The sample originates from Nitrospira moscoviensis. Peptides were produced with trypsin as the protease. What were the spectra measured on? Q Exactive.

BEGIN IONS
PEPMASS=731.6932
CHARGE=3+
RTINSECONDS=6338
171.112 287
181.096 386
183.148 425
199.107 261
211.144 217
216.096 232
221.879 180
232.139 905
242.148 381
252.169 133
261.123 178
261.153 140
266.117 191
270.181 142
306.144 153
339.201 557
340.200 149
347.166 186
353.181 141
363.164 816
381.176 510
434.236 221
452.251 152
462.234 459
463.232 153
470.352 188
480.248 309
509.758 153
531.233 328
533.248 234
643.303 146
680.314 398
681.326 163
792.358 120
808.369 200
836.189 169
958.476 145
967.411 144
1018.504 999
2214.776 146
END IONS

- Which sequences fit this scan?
  1) [Gln->pyro-Glu]-QAPTVYNTGFLPLQFWDGR (confident, 99%)

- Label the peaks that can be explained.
  232.139 [y2 +GR]; 347.166 [y3 +D]; 533.248 [y4 +W]; 680.314 [y5 +F]; 808.369 [y6 +Q]; 1018.504 [y8 +PL]; 509.758 [y8++]; 381.176 [b4]; 480.248 [b5 +V]; 643.303 [b6 +Y]; 363.164 [b4-H2O]; 462.234 [b5-H2O]; 353.181 [a4]; 452.251 [a5]; 171.112 [int PT-CO]; 181.096 [int PT-H2O]; 183.148 [int LP-CO]; 199.107 [int PT]; 211.144 [int LP]; 216.096 [int NT]; 242.148 [int LQ]; 306.144 [int TGF]; 339.201 [int PLQ]

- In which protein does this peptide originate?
  Methylamine utilization protein MauG (ccA1, A0A0K2G8U7), residues 93 to 111.

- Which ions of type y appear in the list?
  y2, y3, y4, y5, y6 and y8.

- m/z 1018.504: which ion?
  m/z 1018.504 is identified as y8, representing the last 8 residues (PLQFWDGR), charge 1+.

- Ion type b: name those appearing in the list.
  b4, b5 and b6.